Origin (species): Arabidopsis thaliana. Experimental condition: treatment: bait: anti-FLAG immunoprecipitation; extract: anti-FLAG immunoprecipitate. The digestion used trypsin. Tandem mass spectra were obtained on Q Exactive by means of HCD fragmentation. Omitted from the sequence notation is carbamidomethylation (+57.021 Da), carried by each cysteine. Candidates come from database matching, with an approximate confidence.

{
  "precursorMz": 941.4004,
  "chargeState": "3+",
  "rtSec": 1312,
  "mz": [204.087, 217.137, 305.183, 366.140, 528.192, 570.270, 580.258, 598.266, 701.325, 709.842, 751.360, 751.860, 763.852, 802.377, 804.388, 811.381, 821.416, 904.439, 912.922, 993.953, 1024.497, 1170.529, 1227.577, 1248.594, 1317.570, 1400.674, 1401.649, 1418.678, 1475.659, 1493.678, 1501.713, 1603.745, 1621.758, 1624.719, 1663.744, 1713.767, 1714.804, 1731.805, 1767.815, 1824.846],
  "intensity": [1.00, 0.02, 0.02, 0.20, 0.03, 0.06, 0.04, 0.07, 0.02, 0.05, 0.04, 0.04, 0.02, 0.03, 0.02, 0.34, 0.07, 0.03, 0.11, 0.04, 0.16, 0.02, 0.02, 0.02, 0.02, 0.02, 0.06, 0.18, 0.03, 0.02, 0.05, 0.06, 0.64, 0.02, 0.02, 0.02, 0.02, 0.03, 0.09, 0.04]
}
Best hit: none found